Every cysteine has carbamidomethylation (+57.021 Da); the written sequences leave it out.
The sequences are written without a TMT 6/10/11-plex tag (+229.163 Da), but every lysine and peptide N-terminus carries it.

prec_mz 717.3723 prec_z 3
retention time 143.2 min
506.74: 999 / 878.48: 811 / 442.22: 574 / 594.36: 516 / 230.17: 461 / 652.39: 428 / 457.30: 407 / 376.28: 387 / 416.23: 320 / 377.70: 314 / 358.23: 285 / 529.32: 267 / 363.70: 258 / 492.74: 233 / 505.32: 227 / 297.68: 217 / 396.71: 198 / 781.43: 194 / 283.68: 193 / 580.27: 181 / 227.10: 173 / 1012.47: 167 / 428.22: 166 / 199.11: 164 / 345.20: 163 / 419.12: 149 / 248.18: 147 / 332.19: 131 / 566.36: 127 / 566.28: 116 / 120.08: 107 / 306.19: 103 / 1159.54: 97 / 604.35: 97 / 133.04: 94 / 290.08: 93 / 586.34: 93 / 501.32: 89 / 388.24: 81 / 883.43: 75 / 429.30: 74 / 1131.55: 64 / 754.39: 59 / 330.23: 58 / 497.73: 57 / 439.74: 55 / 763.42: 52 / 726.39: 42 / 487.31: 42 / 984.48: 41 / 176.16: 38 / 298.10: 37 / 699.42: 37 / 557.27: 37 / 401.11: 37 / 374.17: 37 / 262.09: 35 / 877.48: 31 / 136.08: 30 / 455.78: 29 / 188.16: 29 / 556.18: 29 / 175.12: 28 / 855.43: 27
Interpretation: QVHCEEFIPEFEK (confidence 0.99)
Modified residues: only the fixed ones
Calculated monoisotopic mass: 2149.0920 Da
Explained intensity: 73%
Backbone bonds with an ion: 12 of 12
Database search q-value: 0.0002
Protein's organism: Homo sapiens
Measured neutral mass: 2149.095 Da
Matched peaks: Imm-F at 120.08; Imm-C(cam) at 133.04; internal PE-CO at 199.11; internal PE at 227.10; whole tag at 230.17; internal CE-CO at 262.09; internal CE at 290.08; b3(2+) at 297.68; internal HC at 298.10; a1 at 330.23; b1 at 358.23; internal PEF at 374.17; y1 at 376.28; b4(2+) at 377.70; internal CEE-H2O at 401.11; internal CEE at 419.12; a2 at 429.30; y5(2+) at 439.74; b5(2+) at 442.22; b2 at 457.30; y2-H2O at 487.31; b6-H2O(2+) at 497.73; y2 at 505.32; b6(2+) at 506.74; internal HCEE at 556.18; a3 at 566.36; b7(2+) at 580.27; b3 at 594.36; y3 at 652.39; a4 at 726.39; b4 at 754.39; y4-H2O at 763.42; y4 at 781.43; a5 at 855.43; y5 at 878.48; b5 at 883.43; a6 at 984.48; b6 at 1012.47; a7 at 1131.55; b7 at 1159.54

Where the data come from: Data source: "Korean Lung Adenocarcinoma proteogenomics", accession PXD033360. Sampled organism(s): Homo sapiens. Experimental condition: material: lung tissue; clinical group: never-smoker lung adenocarcinoma without EGFR or ALK alteration; extract: tryptic peptides, high-pH reversed-phase fraction, global proteome; fraction: 1. Proteolysis was carried out with trypsin. The peptide ions were fragmented by HCD; the mass spectrometer was Q Exactive.